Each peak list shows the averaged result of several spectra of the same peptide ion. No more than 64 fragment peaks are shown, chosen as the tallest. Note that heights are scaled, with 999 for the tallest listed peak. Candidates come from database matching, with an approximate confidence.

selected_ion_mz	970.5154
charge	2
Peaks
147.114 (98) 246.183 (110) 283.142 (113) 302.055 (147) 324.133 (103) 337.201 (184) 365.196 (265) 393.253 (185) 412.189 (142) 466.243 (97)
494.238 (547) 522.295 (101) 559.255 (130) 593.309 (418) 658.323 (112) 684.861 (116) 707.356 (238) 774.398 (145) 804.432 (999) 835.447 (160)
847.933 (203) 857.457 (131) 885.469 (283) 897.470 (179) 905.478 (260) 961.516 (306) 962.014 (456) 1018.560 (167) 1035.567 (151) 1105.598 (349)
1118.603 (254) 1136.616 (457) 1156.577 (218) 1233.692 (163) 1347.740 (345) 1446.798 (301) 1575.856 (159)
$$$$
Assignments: {"y(1)": 147.114, "y(2)": 246.183, "y(3)": 393.253, "y(4)": 522.295, "y(7)": 804.432, "y(8)": 905.478, "y(9)": 1018.560, "y(10)": 1105.598, "y(12)": 1347.740, "y(13)": 1446.798, "y(14)": 1575.856, "y(16)²⁺": 885.469, "b(4)": 365.196, "b(5)": 494.238, "b(6)": 593.309, "b(7)": 707.356, "b(8)": 835.447, "b(10)": 1035.567, "b(11)": 1136.616, "b(15)²⁺": 774.398, "b(16)²⁺": 847.933, "b(17)²⁺": 897.470, "b(11)-H2O": 1118.603, "a(4)": 337.201, "a(5)": 466.243, "prec-H2O²⁺": 961.516, "prec-NH3²⁺": 962.014, "int PGQ": 283.142, "int GHE": 324.133, "int PGQE": 412.189, "int PGQEF": 559.255, "int PGQEFV": 658.323}
Rank 1: AVGHEVNKSLTPGQEFVK (prob. 99%)
PTMs: none
Chemical formula: C86H138N24O27
Calculated monoisotopic mass: 1939.0163 Da
Explained intensity: 91%
Cleavages seen: 13 of 17
Source protein: Signal recognition particle protein (ffh, P0AGD7)
Species: Escherichia coli
Residues the ladder does not order: A1-V2, G3-H4, P12-Q14

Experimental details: Biological source: Escherichia coli. Fragmentation was done with HCD.